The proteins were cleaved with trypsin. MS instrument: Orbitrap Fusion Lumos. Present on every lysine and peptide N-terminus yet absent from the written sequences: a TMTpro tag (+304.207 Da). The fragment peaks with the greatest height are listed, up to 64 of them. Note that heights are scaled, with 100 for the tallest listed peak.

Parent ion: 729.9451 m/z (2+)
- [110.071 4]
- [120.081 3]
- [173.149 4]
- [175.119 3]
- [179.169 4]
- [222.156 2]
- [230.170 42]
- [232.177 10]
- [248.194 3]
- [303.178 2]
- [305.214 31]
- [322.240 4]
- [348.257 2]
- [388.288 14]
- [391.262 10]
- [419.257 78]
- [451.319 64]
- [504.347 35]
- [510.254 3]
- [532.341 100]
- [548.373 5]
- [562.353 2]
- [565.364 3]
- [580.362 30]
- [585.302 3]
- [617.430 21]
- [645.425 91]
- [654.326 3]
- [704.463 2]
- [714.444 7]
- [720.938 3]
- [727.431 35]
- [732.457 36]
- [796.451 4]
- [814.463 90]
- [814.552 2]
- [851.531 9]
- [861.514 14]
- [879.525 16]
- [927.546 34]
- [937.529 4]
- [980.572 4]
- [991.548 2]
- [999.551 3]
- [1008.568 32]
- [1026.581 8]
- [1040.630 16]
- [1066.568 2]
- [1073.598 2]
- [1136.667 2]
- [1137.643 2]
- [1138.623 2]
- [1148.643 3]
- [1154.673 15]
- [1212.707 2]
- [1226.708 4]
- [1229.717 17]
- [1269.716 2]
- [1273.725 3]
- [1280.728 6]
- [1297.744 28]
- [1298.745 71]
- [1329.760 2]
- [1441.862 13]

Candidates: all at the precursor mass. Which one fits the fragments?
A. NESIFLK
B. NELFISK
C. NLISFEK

Final answer: C, NLISFEK.

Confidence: 99%
Identified fragments: {"Imm-F": 120.081, "intact tag": 305.214, "a1": 391.262, "b1": 419.257, "y1": 451.319, "a2": 504.347, "b2": 532.341, "y2-H2O": 562.353, "y2": 580.362, "a3": 617.430, "b3": 645.425, "a4": 704.463, "b4-H2O": 714.444, "parent-H2O^2": 720.938, "y3": 727.431, "b4": 732.457, "y4-H2O": 796.451, "y4": 814.463, "a5": 851.531, "b5-H2O": 861.514, "b5": 879.525, "y5": 927.546, "a6": 980.572, "b6-NH3": 991.548, "b6": 1008.568, "y6": 1040.630}